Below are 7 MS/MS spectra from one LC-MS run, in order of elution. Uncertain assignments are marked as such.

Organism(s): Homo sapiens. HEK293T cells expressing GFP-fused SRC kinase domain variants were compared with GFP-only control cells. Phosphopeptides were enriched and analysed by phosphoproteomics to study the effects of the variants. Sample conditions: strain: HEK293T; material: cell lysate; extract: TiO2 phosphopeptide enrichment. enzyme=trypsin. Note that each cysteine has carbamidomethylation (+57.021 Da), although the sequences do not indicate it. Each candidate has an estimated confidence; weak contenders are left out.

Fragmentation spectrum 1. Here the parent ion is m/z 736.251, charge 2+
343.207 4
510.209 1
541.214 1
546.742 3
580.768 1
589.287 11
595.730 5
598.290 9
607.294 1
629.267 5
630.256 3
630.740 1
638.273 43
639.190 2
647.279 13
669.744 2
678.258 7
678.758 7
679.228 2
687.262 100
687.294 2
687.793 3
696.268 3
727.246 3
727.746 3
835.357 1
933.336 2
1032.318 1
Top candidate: GGS[Phospho]GYHS[Phospho]RS[Phospho]PAR
Confidence: 0.80
Close rivals: GGS[Phospho]GY[Phospho]HSRS[Phospho]PAR (confidence 0.05)
Protein match: Serine/arginine repetitive matrix protein 2 (SRRM2, Q9UQ35)
Location: 1816-1827
Fragment ions, taking the likeliest candidate: [(687.262, "p-H3PO4++"), (595.730, "y9++"), (343.207, "y3"), (727.746, "p-NH3++"), (546.742, "y9-H3PO4++"), (727.246, "p-H2O++"), (639.190, "b6"), (679.228, "y10++"), (510.209, "y4"), (541.214, "b6-H3PO4")]

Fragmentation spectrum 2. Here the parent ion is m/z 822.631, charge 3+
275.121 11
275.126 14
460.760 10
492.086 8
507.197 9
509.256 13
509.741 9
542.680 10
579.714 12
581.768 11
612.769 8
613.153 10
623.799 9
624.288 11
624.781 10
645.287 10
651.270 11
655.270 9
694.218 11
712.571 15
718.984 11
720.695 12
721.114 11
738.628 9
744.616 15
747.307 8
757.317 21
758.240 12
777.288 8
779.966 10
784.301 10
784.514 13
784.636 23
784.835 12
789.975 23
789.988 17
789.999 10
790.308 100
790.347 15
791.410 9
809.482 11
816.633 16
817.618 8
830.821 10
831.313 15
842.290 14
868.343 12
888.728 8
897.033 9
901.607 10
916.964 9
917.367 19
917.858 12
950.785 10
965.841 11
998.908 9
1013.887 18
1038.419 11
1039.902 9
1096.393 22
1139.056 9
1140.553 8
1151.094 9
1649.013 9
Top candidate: none found

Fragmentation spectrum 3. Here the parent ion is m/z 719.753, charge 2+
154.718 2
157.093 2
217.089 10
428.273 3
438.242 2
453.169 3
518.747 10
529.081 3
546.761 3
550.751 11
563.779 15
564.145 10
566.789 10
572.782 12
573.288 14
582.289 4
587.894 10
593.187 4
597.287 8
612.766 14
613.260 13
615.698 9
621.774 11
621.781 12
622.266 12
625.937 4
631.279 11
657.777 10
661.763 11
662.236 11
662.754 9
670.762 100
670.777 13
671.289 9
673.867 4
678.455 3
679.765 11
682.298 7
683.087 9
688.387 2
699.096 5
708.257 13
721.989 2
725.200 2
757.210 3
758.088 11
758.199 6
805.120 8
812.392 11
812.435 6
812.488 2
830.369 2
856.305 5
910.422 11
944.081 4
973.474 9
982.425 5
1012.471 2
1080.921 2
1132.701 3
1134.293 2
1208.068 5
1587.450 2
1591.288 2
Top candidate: unassigned

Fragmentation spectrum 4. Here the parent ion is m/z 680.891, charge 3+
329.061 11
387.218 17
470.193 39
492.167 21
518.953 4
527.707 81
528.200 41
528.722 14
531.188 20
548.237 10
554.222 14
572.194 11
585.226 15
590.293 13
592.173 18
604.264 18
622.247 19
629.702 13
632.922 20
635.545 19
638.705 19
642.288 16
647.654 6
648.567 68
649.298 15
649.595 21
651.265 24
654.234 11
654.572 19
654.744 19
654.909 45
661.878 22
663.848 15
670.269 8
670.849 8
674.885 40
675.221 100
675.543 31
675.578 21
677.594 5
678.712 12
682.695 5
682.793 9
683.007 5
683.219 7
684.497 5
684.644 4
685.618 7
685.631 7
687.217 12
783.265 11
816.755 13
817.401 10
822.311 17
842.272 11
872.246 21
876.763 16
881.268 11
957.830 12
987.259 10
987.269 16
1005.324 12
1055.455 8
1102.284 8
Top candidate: GY[Phospho]DRGY[Phospho]DDRDY[Phospho]YSR
Confidence: 0.35
Close rivals: GY[Phospho]DRGY[Phospho]DDRDYY[Phospho]SR (confidence 0.30)
Fragment ions, taking the likeliest candidate: [(675.221, "p-NH3+++"), (527.707, "y7++"), (674.885, "p-H2O+++"), (470.193, "y6++"), (872.246, "b6"), (987.269, "b7"), (585.226, "y8++"), (629.702, "b9++"), (687.217, "b10++"), (678.712, "b10-NH3++"), (881.268, "b12-H2O++"), (783.265, "y5"), (572.194, "b4"), (1102.284, "b8")]

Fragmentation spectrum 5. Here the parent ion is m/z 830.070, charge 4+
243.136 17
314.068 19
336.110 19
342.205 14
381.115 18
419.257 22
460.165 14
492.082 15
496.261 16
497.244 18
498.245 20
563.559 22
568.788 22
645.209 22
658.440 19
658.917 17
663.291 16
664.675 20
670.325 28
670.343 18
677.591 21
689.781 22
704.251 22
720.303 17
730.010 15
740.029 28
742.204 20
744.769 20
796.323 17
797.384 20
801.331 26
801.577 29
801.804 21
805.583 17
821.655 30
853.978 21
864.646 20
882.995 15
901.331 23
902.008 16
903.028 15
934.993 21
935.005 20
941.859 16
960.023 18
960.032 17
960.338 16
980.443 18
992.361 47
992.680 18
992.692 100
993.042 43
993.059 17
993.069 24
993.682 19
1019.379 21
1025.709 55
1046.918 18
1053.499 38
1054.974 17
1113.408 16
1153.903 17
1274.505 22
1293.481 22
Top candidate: unknown

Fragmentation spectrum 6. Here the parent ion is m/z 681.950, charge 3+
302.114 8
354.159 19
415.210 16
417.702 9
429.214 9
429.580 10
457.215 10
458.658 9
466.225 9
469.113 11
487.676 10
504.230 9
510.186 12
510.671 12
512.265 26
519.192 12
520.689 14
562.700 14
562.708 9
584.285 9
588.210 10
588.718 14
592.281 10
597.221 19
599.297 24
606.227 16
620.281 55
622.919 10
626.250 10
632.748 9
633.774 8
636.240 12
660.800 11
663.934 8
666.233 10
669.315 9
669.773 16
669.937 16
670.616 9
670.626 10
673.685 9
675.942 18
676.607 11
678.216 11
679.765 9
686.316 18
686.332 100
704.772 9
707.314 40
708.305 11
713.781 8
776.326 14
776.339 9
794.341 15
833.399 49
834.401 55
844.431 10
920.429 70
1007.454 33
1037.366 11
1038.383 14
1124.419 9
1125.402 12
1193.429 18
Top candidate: GRENYSSY[Phospho]SSFSSPHMK
Confidence: 0.90
Close rivals: GRENYSS[Phospho]YSSFSSPHMK (confidence 0.10)
Calculated monoisotopic mass: 2042.8194 Da
Bond coverage: 11 of 16
Protein match: DBIRD complex subunit ZNF326 (ZNF326, Q5BKZ1)
Location: 150-166
Order not shown by the fragments: G1-N4, H15-K17
Fragment ions, taking the likeliest candidate: [(686.332, "y6"), (920.429, "y8"), (620.281, "b5"), (833.399, "y7"), (707.314, "b6"), (1007.454, "y9"), (512.265, "y4"), (599.297, "y5"), (597.221, "b10-H2O++"), (354.159, "b6++"), (675.942, "p-H2O+++"), (1193.429, "b10-H2O"), (606.227, "b10++"), (415.210, "y3"), (794.341, "b7"), (776.326, "b7-H2O"), (510.186, "b8-H2O++"), (519.192, "b8++"), (510.671, "b8-NH3++"), (1037.366, "b8"), (457.215, "b4"), (592.281, "a5"), (679.765, "b11++"), (669.315, "y6-NH3"), (1124.419, "b9"), (504.230, "y9++"), (562.708, "b9++")]

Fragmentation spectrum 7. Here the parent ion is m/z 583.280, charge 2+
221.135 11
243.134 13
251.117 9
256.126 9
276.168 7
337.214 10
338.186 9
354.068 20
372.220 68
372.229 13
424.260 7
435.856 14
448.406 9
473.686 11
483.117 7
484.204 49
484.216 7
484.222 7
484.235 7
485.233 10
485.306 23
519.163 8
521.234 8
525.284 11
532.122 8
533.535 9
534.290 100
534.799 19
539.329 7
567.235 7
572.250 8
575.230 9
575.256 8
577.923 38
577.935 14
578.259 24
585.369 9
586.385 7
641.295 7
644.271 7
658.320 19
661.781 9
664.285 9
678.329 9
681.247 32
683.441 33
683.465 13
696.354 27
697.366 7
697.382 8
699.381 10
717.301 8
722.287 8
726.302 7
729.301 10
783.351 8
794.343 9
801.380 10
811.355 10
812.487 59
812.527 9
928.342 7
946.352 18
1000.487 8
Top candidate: S[Phospho]GEEVVIPQK
Confidence: 0.98
Calculated monoisotopic mass: 1164.5428 Da
Bond coverage: 4 of 9
Protein match: Nucleolin (NCL, P19338)
Location: 42-51
Specificity: one end was not made by the enzyme
Order not shown by the fragments: S1-E3, P8-K10
Fragment ions: [(534.290, "p-H3PO4++"), (372.220, "y3"), (812.487, "y7"), (484.204, "b5-H3PO4"), (683.441, "y6"), (681.247, "b6"), (696.354, "b7-H3PO4"), (485.306, "y4"), (354.068, "b3"), (794.343, "b7"), (483.117, "b4")]